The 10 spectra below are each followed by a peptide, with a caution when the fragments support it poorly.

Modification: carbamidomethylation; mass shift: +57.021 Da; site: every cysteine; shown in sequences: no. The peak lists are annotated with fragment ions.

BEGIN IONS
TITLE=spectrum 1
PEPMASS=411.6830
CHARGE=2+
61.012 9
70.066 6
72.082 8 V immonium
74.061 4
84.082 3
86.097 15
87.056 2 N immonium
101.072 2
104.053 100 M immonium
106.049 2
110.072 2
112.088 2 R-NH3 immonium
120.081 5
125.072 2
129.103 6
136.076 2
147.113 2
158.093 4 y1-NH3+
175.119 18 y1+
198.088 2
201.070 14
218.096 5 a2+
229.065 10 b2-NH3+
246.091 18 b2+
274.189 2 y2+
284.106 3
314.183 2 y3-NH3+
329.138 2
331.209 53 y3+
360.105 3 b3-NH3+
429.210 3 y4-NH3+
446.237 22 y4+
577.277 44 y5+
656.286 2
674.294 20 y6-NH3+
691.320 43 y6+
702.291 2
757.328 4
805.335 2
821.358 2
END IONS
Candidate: MNMDGVR (prob. 99%)
Mods: none
Molecular formula: C31H55N11O11S2
Calculated monoisotopic mass: 821.3524 Da
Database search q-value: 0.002
Neutral mass: 821.351 Da

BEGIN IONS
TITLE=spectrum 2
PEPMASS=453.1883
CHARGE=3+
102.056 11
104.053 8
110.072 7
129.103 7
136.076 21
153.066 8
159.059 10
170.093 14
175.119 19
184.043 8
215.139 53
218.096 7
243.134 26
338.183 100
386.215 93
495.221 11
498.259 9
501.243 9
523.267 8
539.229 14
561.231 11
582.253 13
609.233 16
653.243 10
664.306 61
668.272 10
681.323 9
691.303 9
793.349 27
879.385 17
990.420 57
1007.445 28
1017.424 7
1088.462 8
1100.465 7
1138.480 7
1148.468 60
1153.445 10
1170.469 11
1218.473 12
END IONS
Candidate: unassigned
Neutral mass: 1356.543 Da

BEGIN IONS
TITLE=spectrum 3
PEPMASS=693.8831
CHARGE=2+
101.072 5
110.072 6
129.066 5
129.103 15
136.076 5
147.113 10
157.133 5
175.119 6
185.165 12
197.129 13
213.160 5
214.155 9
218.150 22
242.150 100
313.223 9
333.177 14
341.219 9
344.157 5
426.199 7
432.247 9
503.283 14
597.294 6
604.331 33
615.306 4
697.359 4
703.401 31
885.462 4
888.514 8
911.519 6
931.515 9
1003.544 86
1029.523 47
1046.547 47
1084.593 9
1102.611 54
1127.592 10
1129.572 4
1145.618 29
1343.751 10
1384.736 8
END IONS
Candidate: unassigned
Neutral mass: 1385.752 Da

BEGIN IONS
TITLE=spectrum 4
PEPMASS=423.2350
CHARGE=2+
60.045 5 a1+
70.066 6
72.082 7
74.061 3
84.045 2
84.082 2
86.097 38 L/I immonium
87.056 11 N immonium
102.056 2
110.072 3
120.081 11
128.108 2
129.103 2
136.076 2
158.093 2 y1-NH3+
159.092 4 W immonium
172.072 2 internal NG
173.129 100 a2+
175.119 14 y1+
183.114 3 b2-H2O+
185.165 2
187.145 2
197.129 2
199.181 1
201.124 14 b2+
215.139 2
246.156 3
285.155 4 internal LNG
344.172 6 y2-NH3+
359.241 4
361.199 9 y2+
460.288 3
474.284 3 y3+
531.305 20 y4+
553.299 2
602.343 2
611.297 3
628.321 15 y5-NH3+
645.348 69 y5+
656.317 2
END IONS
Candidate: SLNGLWR (prob. 90%)
Mods: none
Molecular formula: C38H60N12O10
Calculated monoisotopic mass: 844.4555 Da
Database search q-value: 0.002
Neutral mass: 844.455 Da

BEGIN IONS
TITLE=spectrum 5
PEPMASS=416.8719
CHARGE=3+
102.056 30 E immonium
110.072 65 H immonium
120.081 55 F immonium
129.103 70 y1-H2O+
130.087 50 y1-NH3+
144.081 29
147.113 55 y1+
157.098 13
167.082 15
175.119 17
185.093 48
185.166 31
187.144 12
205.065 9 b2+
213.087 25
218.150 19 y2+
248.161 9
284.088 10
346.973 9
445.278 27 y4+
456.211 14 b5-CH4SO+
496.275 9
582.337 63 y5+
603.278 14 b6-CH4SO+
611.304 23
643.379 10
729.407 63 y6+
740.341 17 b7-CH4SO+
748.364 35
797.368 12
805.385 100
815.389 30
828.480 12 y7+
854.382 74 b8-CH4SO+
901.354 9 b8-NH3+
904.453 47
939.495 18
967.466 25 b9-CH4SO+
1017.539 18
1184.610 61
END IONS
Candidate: M(+15.99)GSEVFHNLAK (prob. 99%)
Mods: oxidation on M1
Molecular formula: C54H85N15O17S
Calculated monoisotopic mass: 1247.5969 Da
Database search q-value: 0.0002
Neutral mass: 1247.594 Da

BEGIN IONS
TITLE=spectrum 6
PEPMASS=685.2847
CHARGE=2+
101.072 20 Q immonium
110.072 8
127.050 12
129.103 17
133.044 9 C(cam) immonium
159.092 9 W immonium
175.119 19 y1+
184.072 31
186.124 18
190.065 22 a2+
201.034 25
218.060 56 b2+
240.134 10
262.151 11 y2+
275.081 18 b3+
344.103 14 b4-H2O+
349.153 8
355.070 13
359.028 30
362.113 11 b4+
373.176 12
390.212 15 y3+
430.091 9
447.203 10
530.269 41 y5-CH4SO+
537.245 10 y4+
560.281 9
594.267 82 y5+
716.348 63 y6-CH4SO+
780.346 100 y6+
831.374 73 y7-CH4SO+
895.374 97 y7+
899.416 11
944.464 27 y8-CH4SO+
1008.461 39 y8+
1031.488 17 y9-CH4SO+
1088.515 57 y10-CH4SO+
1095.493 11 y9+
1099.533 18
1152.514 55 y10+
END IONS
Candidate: GCGSLDWGM(+15.99)QSR (prob. 99%)
Mods: oxidation on M9
Molecular formula: C54H84N18O20S2
Calculated monoisotopic mass: 1368.5551 Da
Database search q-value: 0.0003
Neutral mass: 1368.555 Da

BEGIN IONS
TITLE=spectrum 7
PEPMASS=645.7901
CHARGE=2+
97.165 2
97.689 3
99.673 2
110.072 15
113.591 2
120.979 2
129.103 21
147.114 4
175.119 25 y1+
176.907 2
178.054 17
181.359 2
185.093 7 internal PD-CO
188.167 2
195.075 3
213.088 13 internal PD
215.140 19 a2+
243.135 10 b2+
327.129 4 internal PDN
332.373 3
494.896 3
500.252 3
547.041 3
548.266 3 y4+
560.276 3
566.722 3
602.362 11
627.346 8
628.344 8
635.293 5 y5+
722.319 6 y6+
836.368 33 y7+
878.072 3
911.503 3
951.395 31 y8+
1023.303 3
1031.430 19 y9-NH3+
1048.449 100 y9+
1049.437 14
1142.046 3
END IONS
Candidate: LEPDNSSQNMR (prob. 99%)
Mods: none
Molecular formula: C50H83N17O21S
Calculated monoisotopic mass: 1289.5670 Da
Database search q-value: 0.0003
Neutral mass: 1289.566 Da

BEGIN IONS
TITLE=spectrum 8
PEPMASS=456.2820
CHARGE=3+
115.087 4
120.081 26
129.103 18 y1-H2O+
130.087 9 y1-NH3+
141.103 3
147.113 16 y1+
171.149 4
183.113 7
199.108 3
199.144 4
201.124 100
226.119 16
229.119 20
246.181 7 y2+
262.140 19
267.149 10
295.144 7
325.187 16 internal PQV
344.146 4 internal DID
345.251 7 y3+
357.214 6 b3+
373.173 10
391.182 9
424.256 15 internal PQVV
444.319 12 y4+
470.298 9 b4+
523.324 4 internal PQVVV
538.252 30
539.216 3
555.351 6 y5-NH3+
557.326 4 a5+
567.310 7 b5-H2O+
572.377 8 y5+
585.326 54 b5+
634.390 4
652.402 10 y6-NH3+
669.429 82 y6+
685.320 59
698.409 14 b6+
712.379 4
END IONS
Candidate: KLDIDLPQVVVK (prob. 99%)
Mods: none
Molecular formula: C63H111N15O18
Calculated monoisotopic mass: 1365.8232 Da
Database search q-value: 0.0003
Neutral mass: 1365.824 Da

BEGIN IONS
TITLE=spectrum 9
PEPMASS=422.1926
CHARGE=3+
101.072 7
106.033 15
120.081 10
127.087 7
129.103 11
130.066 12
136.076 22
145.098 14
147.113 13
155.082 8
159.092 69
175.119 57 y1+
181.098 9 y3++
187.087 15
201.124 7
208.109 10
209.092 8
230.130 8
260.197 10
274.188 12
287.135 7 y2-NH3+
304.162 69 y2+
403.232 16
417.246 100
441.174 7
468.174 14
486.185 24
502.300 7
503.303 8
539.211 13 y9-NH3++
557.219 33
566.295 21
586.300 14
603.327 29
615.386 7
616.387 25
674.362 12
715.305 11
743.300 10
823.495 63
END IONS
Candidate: LGEMDMINGER (prob. 90%)
Mods: none
Molecular formula: C50H85N15O19S2
Calculated monoisotopic mass: 1263.5588 Da
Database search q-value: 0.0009
Neutral mass: 1263.556 Da

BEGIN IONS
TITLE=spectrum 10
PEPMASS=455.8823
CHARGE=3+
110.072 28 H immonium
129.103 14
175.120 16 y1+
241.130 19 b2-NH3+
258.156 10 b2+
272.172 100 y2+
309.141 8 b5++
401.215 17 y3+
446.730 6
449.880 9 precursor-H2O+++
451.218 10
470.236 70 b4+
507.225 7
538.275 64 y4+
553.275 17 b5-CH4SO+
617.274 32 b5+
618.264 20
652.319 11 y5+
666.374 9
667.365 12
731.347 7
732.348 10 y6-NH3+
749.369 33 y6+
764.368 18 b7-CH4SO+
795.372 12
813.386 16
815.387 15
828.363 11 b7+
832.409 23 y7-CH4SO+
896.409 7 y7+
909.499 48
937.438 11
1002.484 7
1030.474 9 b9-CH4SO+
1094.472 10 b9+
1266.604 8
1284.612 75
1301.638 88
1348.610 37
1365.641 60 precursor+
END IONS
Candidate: TRPDM(+15.99)PNHEPR (prob. 99%)
Mods: oxidation on M5
Molecular formula: C55H88N20O19S
Calculated monoisotopic mass: 1364.6255 Da
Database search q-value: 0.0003
Neutral mass: 1364.625 Da

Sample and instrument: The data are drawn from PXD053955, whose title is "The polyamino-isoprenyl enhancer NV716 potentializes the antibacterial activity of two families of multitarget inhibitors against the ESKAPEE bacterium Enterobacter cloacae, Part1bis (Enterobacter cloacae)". Source species: Enterobacter cloacae. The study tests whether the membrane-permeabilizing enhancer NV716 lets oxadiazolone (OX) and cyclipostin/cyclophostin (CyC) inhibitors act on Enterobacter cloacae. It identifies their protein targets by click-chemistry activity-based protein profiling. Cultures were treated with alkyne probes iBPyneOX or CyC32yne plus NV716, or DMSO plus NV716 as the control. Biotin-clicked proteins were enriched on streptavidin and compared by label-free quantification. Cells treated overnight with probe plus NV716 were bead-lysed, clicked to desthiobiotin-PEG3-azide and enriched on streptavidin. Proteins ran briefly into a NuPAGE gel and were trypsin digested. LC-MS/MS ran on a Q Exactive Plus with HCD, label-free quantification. Peptides were generated by digestion with trypsin. The instrument in this experiment was Q Exactive Plus. Where isotope peaks gave a fragment's charge, it was converted to its singly charged m/z.